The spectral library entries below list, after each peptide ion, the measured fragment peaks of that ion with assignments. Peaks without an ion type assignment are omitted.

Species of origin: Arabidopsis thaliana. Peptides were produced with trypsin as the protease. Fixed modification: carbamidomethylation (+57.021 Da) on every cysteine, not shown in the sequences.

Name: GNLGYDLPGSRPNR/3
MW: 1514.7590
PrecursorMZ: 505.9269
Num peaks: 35
155.045 7 b2-NH3
171.113 2 int(LG)
172.071 28 b2
175.119 7 y1
193.097 2 int(GY-CO)
200.139 3 int(NL-CO)
201.123 3 int(DL-CO)
221.092 2 int(GY)
228.135 1 int(NL)
229.118 1 int(DL)
257.161 3 a3
268.129 3 b3-NH3
285.156 3 b3
325.151 8 b4-NH3
336.119 6 int(GYD)
342.176 1 b4
383.701 8 y7-NH3(2+)
386.214 3 y3
392.214 19 y7(2+)
439.752 2 y8-H2O(2+)
440.244 4 y8-NH3(2+)
448.757 58 y8(2+)
497.266 1 y9-H2O(2+)
497.758 1 y9-NH3(2+)
500.254 3 precursor-NH3(3+)
579.292 1 y10-NH3(2+)
587.801 36 y10(2+)
607.308 3 y11-H2O(2+)
607.801 2 y11-NH3(2+)
616.312 100 y11(2+)
664.347 1 y12-NH3(2+)
669.340 3 y6-NH3
672.854 25 y12(2+)
766.394 10 y7-NH3
783.421 3 y7
How sure: 99%